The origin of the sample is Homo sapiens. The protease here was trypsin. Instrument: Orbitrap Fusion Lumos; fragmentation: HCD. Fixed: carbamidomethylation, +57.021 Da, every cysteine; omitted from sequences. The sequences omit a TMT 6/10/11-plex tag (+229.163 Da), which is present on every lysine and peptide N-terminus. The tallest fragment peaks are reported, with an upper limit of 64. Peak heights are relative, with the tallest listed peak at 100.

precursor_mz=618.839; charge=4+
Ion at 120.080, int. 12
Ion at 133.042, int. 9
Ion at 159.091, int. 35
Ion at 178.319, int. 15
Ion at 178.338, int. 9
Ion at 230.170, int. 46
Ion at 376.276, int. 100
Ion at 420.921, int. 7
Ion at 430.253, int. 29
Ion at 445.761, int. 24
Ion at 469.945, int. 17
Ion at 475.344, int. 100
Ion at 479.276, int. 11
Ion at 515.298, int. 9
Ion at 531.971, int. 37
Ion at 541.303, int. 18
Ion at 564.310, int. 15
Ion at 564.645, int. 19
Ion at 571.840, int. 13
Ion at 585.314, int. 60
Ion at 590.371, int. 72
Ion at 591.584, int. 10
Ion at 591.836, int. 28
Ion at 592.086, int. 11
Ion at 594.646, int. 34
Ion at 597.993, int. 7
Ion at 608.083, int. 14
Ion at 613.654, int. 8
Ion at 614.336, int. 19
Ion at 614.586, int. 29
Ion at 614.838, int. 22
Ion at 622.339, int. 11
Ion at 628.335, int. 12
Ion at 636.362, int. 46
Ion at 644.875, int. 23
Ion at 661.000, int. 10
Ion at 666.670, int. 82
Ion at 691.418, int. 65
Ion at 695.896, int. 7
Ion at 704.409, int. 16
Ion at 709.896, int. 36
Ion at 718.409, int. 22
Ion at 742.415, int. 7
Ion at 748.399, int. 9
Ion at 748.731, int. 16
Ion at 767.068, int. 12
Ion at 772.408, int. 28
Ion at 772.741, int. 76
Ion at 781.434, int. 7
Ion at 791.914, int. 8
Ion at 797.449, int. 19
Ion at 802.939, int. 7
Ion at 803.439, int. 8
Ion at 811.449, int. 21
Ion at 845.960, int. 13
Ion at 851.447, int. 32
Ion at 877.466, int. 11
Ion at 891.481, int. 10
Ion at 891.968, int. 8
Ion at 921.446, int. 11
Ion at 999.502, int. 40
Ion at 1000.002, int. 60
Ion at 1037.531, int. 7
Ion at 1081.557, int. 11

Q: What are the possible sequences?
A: GMKDRLEFWCTDVK (confidence 99%)

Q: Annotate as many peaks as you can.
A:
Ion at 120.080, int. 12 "F immonium"
Ion at 133.042, int. 9 "C(cam) immonium"
Ion at 159.091, int. 35 "W immonium"
Ion at 178.319, int. 15 "unassigned"
Ion at 178.338, int. 9 "unassigned"
Ion at 230.170, int. 46 "cleaved tag"
Ion at 376.276, int. 100 "y1"
Ion at 420.921, int. 7 "unassigned"
Ion at 430.253, int. 29 "b7+++"
Ion at 445.761, int. 24 "b4++"
Ion at 469.945, int. 17 "unassigned"
Ion at 475.344, int. 100 "y2"
Ion at 479.276, int. 11 "b8+++"
Ion at 515.298, int. 9 "b5-NH3++"
Ion at 531.971, int. 37 "unassigned"
Ion at 541.303, int. 18 "b9+++"
Ion at 564.310, int. 15 "unassigned"
Ion at 564.645, int. 19 "unassigned"
Ion at 571.840, int. 13 "b6-NH3++"
Ion at 585.314, int. 60 "unassigned"
Ion at 590.371, int. 72 "y3"
Ion at 591.584, int. 10 "unassigned"
Ion at 591.836, int. 28 "unassigned"
Ion at 592.086, int. 11 "unassigned"
Ion at 594.646, int. 34 "b10+++"
Ion at 597.993, int. 7 "unassigned"
Ion at 608.083, int. 14 "unassigned"
Ion at 613.654, int. 8 "unassigned"
Ion at 614.336, int. 19 "parent-H2O++++"
Ion at 614.586, int. 29 "parent-NH3++++"
Ion at 614.838, int. 22 "parent-NH3++++ M+1"
Ion at 622.339, int. 11 "unassigned"
Ion at 628.335, int. 12 "unassigned"
Ion at 636.362, int. 46 "b7-NH3++"
Ion at 644.875, int. 23 "b7++"
Ion at 661.000, int. 10 "unassigned"
Ion at 666.670, int. 82 "b12+++"
Ion at 691.418, int. 65 "y4"
Ion at 695.896, int. 7 "unassigned"
Ion at 704.409, int. 16 "unassigned"
Ion at 709.896, int. 36 "b8-NH3++"
Ion at 718.409, int. 22 "b8++"
Ion at 742.415, int. 7 "unassigned"
Ion at 748.399, int. 9 "unassigned"
Ion at 748.731, int. 16 "unassigned"
Ion at 767.068, int. 12 "unassigned"
Ion at 772.408, int. 28 "unassigned"
Ion at 772.741, int. 76 "unassigned"
Ion at 781.434, int. 7 "unassigned"
Ion at 791.914, int. 8 "y10++"
Ion at 797.449, int. 19 "unassigned"
Ion at 802.939, int. 7 "b9-NH3++"
Ion at 803.439, int. 8 "b9-NH3++ M+1"
Ion at 811.449, int. 21 "b9++"
Ion at 845.960, int. 13 "unassigned"
Ion at 851.447, int. 32 "y5"
Ion at 877.466, int. 11 "unassigned"
Ion at 891.481, int. 10 "unassigned"
Ion at 891.968, int. 8 "unassigned"
Ion at 921.446, int. 11 "unassigned"
Ion at 999.502, int. 40 "b12++"
Ion at 1000.002, int. 60 "b12++ M+1"
Ion at 1037.531, int. 7 "y6"
Ion at 1081.557, int. 11 "unassigned"

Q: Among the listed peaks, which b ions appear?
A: b4, b7, b8, b9, b10 and b12.

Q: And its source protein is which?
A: 26S proteasome non-ATPase regulatory subunit 13 (PSMD13, Q9UNM6), residues 348 to 361.